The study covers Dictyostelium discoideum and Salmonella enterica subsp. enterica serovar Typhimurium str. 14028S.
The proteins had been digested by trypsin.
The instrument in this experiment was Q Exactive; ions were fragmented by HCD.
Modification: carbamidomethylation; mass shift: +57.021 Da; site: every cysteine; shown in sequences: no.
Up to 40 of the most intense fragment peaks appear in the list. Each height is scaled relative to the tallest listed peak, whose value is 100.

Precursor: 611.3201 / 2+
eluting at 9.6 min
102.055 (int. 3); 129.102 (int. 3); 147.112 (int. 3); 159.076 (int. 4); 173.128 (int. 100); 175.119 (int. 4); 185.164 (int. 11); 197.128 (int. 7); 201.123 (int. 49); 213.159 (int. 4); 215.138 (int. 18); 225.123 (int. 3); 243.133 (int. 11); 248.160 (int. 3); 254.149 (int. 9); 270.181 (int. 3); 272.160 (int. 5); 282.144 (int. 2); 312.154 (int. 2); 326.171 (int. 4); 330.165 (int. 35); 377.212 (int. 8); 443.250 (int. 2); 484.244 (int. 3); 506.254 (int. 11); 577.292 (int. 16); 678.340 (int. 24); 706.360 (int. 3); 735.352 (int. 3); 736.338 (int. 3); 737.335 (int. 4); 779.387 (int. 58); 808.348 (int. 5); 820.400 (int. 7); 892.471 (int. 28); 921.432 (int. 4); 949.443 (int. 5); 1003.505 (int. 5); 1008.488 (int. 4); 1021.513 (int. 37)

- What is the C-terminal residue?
  Arginine [R].

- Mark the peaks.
  175.119 is y1, 377.212 is y3, 506.254 is y4, 577.292 is y5, 678.340 is y6, 779.387 is y7, 892.471 is y8, 1021.513 is y9, 201.123 is b2, 330.165 is b3, 443.250 is b4, 1003.505 is y9-H2O, 312.154 is b3-H2O, 173.128 is a2, 197.128 is internal-IT-H2O, 215.138 is internal-IT, 225.123 is internal-IE-H2O, 243.133 is internal-IE, 102.055 is Imm-E

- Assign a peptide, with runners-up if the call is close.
  SIEITTAETTR
Confidence: high